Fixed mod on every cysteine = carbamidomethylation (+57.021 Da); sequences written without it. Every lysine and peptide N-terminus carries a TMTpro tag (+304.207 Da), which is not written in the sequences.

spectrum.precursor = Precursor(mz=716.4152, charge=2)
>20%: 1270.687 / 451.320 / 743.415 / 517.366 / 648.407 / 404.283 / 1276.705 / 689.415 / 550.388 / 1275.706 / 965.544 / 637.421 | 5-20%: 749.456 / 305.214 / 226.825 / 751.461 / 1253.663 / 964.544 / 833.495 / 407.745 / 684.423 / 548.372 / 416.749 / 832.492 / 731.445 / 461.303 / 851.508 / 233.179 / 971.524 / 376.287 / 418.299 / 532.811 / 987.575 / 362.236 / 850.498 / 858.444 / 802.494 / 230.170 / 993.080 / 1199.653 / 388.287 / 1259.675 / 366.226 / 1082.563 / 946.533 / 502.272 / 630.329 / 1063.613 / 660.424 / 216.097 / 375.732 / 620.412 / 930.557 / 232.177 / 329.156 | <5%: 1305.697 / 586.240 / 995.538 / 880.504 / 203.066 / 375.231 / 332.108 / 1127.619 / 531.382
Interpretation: GVLDLQGVNGR (99%)
Mods: only the fixed ones | Chemical formula: C55[13C]7H107N17[15N]2O19 | Monoisotopic mass: 1430.8166 Da | Error: -0.5 ppm | Bonds covered: 7 of 10 | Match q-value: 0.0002 | Organism: Bdellovibrio bacteriovorus | Measured neutral mass: 1430.816 Da
Assignments: intact tag at 305.214, y3-NH3 at 329.156, b1 at 362.236, b2 at 461.303, y5 at 502.272, y6 at 630.329, b4 at 689.415, y7 at 743.415, b5 at 802.494, y8 at 858.444, b6 at 930.557, y9 at 971.524, b7 at 987.575
Probable second peptide in the scan: VIMTTNVSDENSVK (3+, m/z 715.73): y1 at 451.320, b2 at 517.366, y2 at 550.388, y3 at 637.421, b3 at 648.407, b4 at 749.456, y4 at 751.461, b5 at 850.498, y5 at 880.504, b6 at 964.544, b7 at 1063.613, y7 at 1082.563

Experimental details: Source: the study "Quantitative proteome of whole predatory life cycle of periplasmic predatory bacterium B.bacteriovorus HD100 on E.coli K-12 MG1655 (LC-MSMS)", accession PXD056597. The sample was obtained from Bdellovibrio bacteriovorus HD100. Recorded for this sample: strain: HD100 and K-12 MG1655; material: cell pellet; genotype: wild type; medium: Ca/HEPES buffer. Peptides were produced with trypsin as the protease. Spectrometer: Orbitrap Fusion Lumos.